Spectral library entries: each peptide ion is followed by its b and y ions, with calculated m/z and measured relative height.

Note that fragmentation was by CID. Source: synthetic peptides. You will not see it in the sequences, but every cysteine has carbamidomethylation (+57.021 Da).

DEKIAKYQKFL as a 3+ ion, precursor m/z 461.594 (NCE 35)
132.10 51 y1
187.09 23 b3 2+
204.14 3 y3 2+
245.08 302 b2
268.17 9 y4 2+
279.15 159 b5 2+
279.17 159 y2
343.20 28 b6 2+
349.70 285 y5 2+
373.17 185 b3
407.27 156 y3
413.74 111 y6 2+
424.73 181 b7 2+
449.26 851 y7 2+
486.26 188 b4
505.81 999 y8 2+
535.32 131 y4
552.81 224 b9 2+
557.29 149 b5
569.85 826 y9 2+
626.34 759 b10 2+
634.37 149 y10 2+
685.39 101 b6
698.39 216 y5
826.48 27 y6
848.45 9 b7
897.52 34 y7
976.51 22 b8
1010.60 15 y8
1104.60 1 b9

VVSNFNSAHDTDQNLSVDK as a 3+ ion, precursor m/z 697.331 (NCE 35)
199.14 14 b2
262.14 6 y2
286.18 8 b3
338.19 1 y6 2+
361.21 6 y3
400.22 5 b4
402.22 2 y7 2+
448.24 27 y4
459.73 3 y8 2+
478.73 1 b9 2+
536.25 4 b10 2+
547.29 14 b5
561.32 8 y5
567.77 1 y10 2+
586.77 10 b11 2+
636.30 28 y11 2+
644.28 19 b12 2+
661.33 3 b6
671.82 8 y12 2+
675.37 14 y6
708.31 2 b13 2+
715.33 25 y13 2+
748.36 1 b7
765.33 10 b14 2+
772.35 113 y14 2+
803.43 20 y7
819.40 3 b8
821.88 20 b15 2+
845.89 100 y15 2+
865.39 5 b16 2+
902.91 108 y16 2+
914.93 6 b17 2+
918.45 8 y8
946.42 999 y17 2+
956.46 2 b9
972.44 9 b18 2+
995.96 89 y18 2+
1019.50 11 y9
1134.53 7 y10
1172.53 1 b11
1271.59 3 y11
1287.56 1 b12
1342.62 1 y12
1429.66 1 y13
1529.66 1 b14
1543.70 1 y14
1729.78 1 b16

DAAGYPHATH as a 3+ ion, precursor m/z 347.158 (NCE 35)
129.07 19 y2 2+
156.08 49 y1
187.07 126 b2
233.11 8 y4 2+
257.12 9 y2
258.11 37 b3
281.64 70 y5 2+
328.16 65 y3
356.66 6 b7 2+
363.17 30 y6 2+
391.68 552 y7 2+
392.17 552 b8 2+
427.20 999 y8 2+
442.70 17 b9 2+
462.72 45 y9 2+
465.22 7 y4
478.19 5 b5
562.27 33 y5
575.25 1 b6
712.30 1 b7
725.34 1 y6
853.40 1 y8

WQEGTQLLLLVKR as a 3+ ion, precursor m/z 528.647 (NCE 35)
175.12 6 y1
258.19 7 y4 2+
303.21 5 y2
314.73 7 y5 2+
315.15 109 b2
371.27 7 y6 2+
402.28 16 y3
427.81 16 y7 2+
444.19 29 b3
491.84 16 y8 2+
501.21 13 b4
515.37 31 y4
542.37 17 y9 2+
570.88 201 y10 2+
602.26 1 b5
628.45 26 y5
635.40 999 y11 2+
699.43 180 y12 2+
705.41 3 b12 2+
730.32 5 b6
741.53 11 y6
843.40 6 b7
854.62 6 y7
956.48 4 b8
1069.57 3 b9
1140.75 1 y10
1182.65 1 b10
1281.72 1 b11

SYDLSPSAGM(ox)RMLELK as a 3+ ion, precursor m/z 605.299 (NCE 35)
195.12 1 y3 2+
251.10 108 b2
260.20 13 y2
317.19 1 y5 2+
366.13 130 b3
389.24 3 y3
395.24 1 y6 2+
468.75 2 y7 2+
479.21 52 b4
497.26 8 y8 2+
502.32 5 y4
532.78 10 y9 2+
566.25 56 b5
576.30 32 y10 2+
591.27 7 b11 2+
624.83 224 y11 2+
633.36 1 y5
663.30 3 b6
668.34 286 y12 2+
713.33 3 b13 2+
724.88 197 y13 2+
777.85 22 b14 2+
782.40 999 y14 2+
789.47 1 y6
821.37 3 b8
834.39 2 b15 2+
863.93 13 y15 2+
878.39 1 b9
936.50 1 y7
993.52 1 y8
1025.42 1 b10
1064.56 3 y9

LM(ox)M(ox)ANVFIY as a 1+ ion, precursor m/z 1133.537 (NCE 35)
408.16 15 b3
442.23 4 y3
479.20 30 b4
541.30 1 y4
593.24 63 b5
655.34 3 y5
692.31 397 b6
726.38 12 y6
839.38 310 b7
873.42 30 y7
952.46 999 b8
1020.45 3 y8

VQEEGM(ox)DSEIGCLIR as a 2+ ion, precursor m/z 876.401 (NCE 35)
288.20 54 y2
357.18 45 b3
401.29 155 y3
474.25 5 y8 2+
486.22 62 b4
543.24 31 b5
561.32 165 y4
605.28 10 y10 2+
618.34 999 y5
633.79 23 y11 2+
690.28 55 b6
698.32 20 y12 2+
731.42 443 y6
762.84 320 y13 2+
805.30 142 b7
826.87 149 y14 2+
860.47 154 y7
892.34 24 b8
947.50 271 y8
1021.38 132 b9
1062.52 218 y9
1134.46 351 b10
1191.48 64 b11
1209.56 74 y10
1266.58 333 y11
1351.51 105 b12
1395.62 194 y12
1464.60 76 b13
1524.67 218 y13
1577.68 110 b14

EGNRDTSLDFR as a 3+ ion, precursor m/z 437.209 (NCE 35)
161.60 1 y2 2+
175.12 35 y1
187.07 4 b2
219.11 11 y3 2+
229.11 23 b4 2+
275.65 239 y4 2+
286.62 5 b5 2+
301.11 1 b3
319.17 272 y5 2+
322.19 999 y2
337.15 12 b6 2+
369.69 18 y6 2+
380.66 31 b7 2+
427.21 43 y7 2+
437.21 16 b8 2+
437.21 16 y3
457.22 7 b4
494.72 92 b9 2+
505.26 3 y8 2+
550.30 421 y4
562.28 15 y9 2+
568.25 9 b10 2+
572.24 8 b5
590.79 18 y10 2+
637.33 323 y5
673.29 11 b6
738.38 16 y6
760.32 7 b7
853.41 5 y7

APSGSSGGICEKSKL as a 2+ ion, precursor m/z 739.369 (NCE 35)
256.13 9 b3
260.20 19 y2
313.15 9 b4
347.23 77 y3
400.18 22 b5
439.24 7 y7 2+
467.75 2 y8 2+
475.32 99 y4
487.21 9 b6
496.27 9 y9 2+
544.24 15 b7
566.26 8 b12 2+
583.30 10 y11 2+
601.26 38 b8
604.37 52 y5
609.77 56 b13 2+
611.81 122 y12 2+
655.32 187 y13 2+
673.82 999 b14 2+
703.85 280 y14 2+
714.34 65 b9
764.40 107 y6
874.37 19 b10
877.48 28 y7
934.50 51 y8
991.52 100 y9
1003.41 94 b11
1078.56 99 y10
1131.51 150 b12
1165.59 35 y11
1218.54 59 b13
1222.61 53 y12
1309.64 100 y13

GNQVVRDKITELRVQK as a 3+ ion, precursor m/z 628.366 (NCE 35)
275.17 43 y2
300.13 202 b3
322.22 48 y5 2+
374.24 68 y3
385.20 66 b7 2+
399.20 141 b4
437.26 150 y7 2+
449.25 77 b8 2+
493.80 326 y8 2+
498.27 180 b5
505.79 889 b9 2+
530.34 184 y4
556.31 185 b10 2+
557.85 422 y9 2+
615.36 336 y10 2+
620.84 75 b11 2+
643.42 400 y5
654.37 113 b6
677.38 129 b12 2+
693.41 254 y11 2+
742.95 370 y12 2+
755.43 299 b13 2+
769.40 393 b7
772.47 364 y6
792.48 493 y13 2+
804.96 193 b14 2+
856.51 460 y14 2+
868.99 999 b15 2+
873.52 911 y7
897.49 626 b8
913.53 51 y15 2+
986.60 219 y8
1010.57 82 b9
1111.62 17 b10
1114.69 17 y9
1229.72 5 y10
1240.66 26 b11

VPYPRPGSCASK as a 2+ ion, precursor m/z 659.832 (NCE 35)
197.13 19 b2
234.14 35 y2
305.14 16 y6 2+
305.18 16 y3
360.19 46 b3
384.21 3 b7 2+
457.24 9 b4
465.21 16 y4
480.24 136 y9 2+
507.74 21 b9 2+
543.26 28 b10 2+
561.77 188 y10 2+
586.78 153 b11 2+
609.27 22 y6
610.30 999 y11 2+
613.35 88 b5
706.32 95 y7
710.40 5 b6
767.42 7 b7
854.45 19 b8
862.42 26 y8
959.47 361 y9
1014.48 17 b9
1085.52 94 b10
1122.54 137 y10
1172.55 86 b11
1219.59 20 y11

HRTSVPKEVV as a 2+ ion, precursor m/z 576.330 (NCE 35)
217.15 14 y2
286.18 7 y5 2+
294.17 44 b2
335.71 1 y6 2+
339.69 21 b6 2+
346.20 9 y3
379.23 7 y7 2+
395.21 11 b3
403.74 68 b7 2+
468.26 407 b8 2+
482.25 52 b4
507.80 25 y9 2+
517.79 999 b9 2+
571.34 25 y5
581.32 174 b5
670.41 2 y6
678.37 20 b6
806.46 115 b7
858.49 16 y8
935.51 24 b8
1034.57 1 b9